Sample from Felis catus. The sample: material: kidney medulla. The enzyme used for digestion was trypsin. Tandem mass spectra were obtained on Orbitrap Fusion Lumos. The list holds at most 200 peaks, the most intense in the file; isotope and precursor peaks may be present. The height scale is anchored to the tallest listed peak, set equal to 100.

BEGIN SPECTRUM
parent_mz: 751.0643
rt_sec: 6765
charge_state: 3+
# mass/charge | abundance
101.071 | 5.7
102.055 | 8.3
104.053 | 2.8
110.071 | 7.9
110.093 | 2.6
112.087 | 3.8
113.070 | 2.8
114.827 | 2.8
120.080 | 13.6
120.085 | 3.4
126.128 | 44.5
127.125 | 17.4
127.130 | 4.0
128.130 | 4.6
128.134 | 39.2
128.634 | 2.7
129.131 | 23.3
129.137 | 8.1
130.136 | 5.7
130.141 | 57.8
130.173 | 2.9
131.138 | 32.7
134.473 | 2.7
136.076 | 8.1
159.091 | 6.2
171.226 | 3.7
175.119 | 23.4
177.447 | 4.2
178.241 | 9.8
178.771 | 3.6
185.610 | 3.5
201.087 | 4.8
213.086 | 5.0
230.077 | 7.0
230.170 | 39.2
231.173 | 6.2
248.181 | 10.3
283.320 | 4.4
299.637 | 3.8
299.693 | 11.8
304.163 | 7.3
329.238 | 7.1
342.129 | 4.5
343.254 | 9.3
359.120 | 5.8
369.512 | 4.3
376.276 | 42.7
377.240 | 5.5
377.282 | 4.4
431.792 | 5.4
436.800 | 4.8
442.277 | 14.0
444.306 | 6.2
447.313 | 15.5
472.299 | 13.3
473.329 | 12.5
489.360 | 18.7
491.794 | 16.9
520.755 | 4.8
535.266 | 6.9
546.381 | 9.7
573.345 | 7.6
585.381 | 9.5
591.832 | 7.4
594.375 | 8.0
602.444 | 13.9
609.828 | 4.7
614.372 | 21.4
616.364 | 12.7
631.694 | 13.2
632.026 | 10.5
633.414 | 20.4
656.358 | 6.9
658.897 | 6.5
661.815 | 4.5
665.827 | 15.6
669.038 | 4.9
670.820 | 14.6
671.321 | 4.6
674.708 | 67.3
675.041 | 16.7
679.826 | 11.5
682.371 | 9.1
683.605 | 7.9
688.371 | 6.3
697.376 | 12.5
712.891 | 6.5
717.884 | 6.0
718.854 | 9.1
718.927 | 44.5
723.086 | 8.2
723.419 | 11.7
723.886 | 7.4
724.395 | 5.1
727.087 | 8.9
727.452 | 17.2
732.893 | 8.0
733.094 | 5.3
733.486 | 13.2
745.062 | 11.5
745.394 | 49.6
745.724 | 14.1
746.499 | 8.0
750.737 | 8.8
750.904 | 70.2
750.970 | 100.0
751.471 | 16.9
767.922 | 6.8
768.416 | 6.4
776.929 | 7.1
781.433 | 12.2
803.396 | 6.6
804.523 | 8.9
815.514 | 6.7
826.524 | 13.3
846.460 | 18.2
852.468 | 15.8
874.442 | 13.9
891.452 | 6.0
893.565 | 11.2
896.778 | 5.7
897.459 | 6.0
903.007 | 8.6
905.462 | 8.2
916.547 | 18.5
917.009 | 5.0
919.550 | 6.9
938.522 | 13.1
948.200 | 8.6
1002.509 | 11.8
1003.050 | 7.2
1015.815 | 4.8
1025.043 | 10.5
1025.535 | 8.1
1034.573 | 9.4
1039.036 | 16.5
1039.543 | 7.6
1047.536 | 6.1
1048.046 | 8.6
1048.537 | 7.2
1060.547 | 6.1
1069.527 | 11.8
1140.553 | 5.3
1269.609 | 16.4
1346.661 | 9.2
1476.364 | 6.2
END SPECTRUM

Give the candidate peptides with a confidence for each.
{"NDEALRQLEAELAAERPGLR": "very high"}

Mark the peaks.
175.119 y1 +R | 442.277 y4 +PGL | 299.693 y5^2 +R | 491.794 y9^2 | 591.832 y11^2 +AE | 656.358 y12^2 +E | 712.891 y13^2 +L | 776.929 y14^2 +Q | 631.694 y17^3 +ALR | 674.708 y18^3 +E | 230.077 b2 +ND | 359.120 b3 +E | 1069.527 b9 | 535.266 b9^2 | 1140.553 b10 +A | 1269.609 b11 +E | 905.462 b16^2 | 1039.036 b19^2 +PGL | 781.433 y7-17 | 852.468 y8-17 | 767.922 y14-18^2 | 846.460 y15-17^2 | 903.007 y16-17^2 | 938.522 y17-17^2 | 1003.050 y18-17^2 | 1060.547 y19-17^2 | 718.854 b13-17^2 | 745.062 parent-18^3 | 745.394 parent-17^3 | 101.071 immonium Q | 102.055 immonium E | 112.087 immonium R-17 | 126.128 reporter | 127.125 reporter | 127.130 reporter | 128.130 reporter | 128.134 reporter | 129.131 reporter | 129.137 reporter | 130.136 reporter | 130.141 reporter | 131.138 reporter | 632.026 y17^3 M+1 | 675.041 y18^3 M+1 | 745.724 parent-17^3 M+1 | 1039.543 b19^2 M+1